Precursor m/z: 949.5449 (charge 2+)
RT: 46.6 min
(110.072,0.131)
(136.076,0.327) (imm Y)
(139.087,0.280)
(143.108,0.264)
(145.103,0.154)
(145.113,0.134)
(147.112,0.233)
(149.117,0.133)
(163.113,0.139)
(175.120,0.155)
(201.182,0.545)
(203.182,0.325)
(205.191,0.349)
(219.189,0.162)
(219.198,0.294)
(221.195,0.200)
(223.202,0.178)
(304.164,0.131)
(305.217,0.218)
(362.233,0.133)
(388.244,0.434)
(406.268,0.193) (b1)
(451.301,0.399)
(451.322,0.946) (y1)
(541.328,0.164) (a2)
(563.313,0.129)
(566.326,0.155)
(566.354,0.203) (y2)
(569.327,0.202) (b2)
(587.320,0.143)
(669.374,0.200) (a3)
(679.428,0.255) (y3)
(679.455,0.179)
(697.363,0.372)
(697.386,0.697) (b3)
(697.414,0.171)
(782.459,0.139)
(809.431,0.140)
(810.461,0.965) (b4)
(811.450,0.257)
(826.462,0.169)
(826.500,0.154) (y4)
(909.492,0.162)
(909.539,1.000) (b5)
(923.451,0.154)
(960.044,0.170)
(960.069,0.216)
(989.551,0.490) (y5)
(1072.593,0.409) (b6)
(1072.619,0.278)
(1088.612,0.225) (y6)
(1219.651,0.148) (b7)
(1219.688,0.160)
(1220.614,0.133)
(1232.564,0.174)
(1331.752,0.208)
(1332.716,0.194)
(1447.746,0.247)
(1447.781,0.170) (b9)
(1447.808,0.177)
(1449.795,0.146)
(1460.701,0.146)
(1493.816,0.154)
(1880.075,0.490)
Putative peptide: [iTRAQ8plex]-TYQLVYFLDK[iTRAQ8plex] (99%)
PTMs: an iTRAQ 8-plex tag on the N-terminus and an iTRAQ 8-plex tag on K10; Molecular formula: C77[13C]14H140N18[15N]2O23; Backbone bonds with an ion: 9 of 9; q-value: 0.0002; Source protein: Peptidase M1 leukotriene A4 hydrolase/aminopeptidase C-terminal domain-containing protein (RNPEP, A0ABI7YND1); Residues: 532-541; Organism: Felis catus; Order not fixed by the main ion series: none

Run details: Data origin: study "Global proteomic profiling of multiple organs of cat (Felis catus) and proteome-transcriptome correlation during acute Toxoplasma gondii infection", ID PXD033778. The sample material stems from Felis catus. Conditions of this sample: time: 7 days post-infection. The proteins had been digested by trypsin. Mass spectrometer used: TripleTOF 5600.